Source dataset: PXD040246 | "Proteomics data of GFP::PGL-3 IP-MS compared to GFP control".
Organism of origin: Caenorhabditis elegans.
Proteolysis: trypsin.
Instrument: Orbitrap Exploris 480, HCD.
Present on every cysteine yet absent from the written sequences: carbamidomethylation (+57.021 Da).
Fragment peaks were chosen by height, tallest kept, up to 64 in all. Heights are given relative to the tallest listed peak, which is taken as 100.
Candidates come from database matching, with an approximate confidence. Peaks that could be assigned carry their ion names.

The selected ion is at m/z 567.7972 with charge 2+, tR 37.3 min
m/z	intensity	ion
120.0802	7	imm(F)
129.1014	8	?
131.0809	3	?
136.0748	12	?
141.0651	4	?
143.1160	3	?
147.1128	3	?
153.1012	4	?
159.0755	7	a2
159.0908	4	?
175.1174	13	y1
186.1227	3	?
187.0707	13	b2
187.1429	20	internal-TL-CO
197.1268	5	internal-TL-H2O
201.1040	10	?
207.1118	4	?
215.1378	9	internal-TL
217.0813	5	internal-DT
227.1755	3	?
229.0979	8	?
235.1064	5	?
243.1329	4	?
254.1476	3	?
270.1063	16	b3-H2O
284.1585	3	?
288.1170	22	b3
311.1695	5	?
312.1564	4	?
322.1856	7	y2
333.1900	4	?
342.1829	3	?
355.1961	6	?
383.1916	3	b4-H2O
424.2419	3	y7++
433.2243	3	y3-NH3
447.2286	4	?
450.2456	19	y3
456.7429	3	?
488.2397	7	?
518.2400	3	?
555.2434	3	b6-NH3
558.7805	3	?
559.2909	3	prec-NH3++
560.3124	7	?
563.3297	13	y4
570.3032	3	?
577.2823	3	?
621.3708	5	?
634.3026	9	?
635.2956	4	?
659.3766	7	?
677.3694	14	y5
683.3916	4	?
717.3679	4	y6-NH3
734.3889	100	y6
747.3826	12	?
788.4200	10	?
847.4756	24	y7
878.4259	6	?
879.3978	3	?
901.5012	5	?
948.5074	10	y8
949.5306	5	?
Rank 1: ADTLGNIQFR, near certain
Precursor error: -2.7 ppm
Matched intensity: 61%
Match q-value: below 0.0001
Protein match: Probable succinyl-CoA:3-ketoacid coenzyme A transferase, mitochondrial (C05C10.3, Q09450)
Organism: Caenorhabditis elegans
Observed mass: 1133.580 Da